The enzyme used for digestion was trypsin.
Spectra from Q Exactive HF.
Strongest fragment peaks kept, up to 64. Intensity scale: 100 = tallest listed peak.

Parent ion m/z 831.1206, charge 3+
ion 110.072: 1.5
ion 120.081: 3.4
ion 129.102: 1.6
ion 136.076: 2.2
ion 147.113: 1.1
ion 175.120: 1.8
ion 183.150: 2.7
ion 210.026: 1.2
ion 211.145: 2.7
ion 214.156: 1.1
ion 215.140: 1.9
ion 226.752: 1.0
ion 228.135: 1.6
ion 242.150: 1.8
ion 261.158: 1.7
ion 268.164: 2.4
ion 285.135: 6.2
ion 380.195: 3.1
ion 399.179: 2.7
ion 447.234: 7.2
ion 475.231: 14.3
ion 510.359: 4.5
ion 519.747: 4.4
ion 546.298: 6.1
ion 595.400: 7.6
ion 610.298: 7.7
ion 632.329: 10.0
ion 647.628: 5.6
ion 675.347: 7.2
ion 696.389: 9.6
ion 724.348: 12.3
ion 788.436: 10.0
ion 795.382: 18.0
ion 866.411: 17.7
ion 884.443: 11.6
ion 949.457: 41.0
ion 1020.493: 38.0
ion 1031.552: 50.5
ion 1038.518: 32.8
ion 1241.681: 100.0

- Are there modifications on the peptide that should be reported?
  None to report.

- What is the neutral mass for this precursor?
  Result 2490.340 Da; calc: (m/z − 1.00728) × 3.

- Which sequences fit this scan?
  ELHMVNAATAVLPLGSVLEVWGGK
Chance of being right: 99%
Next best: none found

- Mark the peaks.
  y12+ at 1241.681 | y10+ at 1031.552 | b9-H2O+ at 949.457 | b10-H2O+ at 1020.493 | b10+ at 1038.518 | b7+ at 795.382 | b8+ at 866.411 | b9-H2O++ at 475.231 | b6+ at 724.348 | y7+ at 788.436 | b5+ at 610.298 | y6+ at 675.347 | y4+ at 447.234 | y5+ at 546.298 | b10++ at 519.747 | b3+ at 380.195 | int. LP-CO at 183.150 | int. LP at 211.145 | int. PLG at 268.164 | a2+ at 215.140 | y3+ at 261.158 | y1-H2O+ at 129.102 | imm(H) at 110.072 | y1+ at 147.113

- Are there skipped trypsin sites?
  No missed sites.

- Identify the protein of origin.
  Protein kinase (Incomplete catalytic triad) (BN1205_021530, B6KDU5, Toxoplasma gondii), residues 53 to 76.

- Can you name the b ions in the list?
  b3, b5, b6, b7, b8 and b10.

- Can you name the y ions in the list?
  y1, y3, y4, y5, y6, y7, y10 and y12.